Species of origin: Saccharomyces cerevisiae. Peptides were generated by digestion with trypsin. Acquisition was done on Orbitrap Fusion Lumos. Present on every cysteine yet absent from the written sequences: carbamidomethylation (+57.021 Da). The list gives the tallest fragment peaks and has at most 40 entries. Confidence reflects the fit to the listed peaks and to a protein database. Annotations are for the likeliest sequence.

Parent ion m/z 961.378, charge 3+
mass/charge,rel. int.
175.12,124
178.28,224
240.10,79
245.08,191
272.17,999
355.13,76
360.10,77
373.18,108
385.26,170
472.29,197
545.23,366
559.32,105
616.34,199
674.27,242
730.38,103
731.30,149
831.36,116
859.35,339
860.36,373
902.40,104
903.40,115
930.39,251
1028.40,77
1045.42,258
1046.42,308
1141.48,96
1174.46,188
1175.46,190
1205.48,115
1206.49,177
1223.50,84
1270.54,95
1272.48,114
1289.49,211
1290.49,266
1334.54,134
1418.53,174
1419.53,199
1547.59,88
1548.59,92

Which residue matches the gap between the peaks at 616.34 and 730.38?
The gap equals 114.04 and corresponds to asparagine (N), which has a residue mass of 114.04.

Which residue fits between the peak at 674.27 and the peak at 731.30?
The distance between the peaks is 57.03, which fits the residue mass of glycine (G), 57.02.

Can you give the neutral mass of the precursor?
2881.112 Da = 3 × (m/z − 1.00728).

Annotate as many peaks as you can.
y1: 175.12
internal-DE: 245.08
y2: 272.17
internal-DDE: 360.10
b3: 373.18
y3: 385.26
y4: 472.29
b5: 545.23
y5: 559.32
y6: 616.34
b6: 674.27
y7: 730.38
b7: 731.30
a8: 831.36
b8: 859.35
b8 isotope: 860.36
a9: 902.40
a9 isotope: 903.40
b9: 930.39
b10: 1045.42
b10 isotope: 1046.42
y11-NH3: 1205.48

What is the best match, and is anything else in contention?
RSEGDEGQADDDEQQDDDM[Oxidation]NGSSLPR
Match probability: 98%

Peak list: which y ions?
y1, y2, y3, y4, y5, y6 and y7.

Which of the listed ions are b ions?
b3, b5, b6, b7, b8, b9 and b10.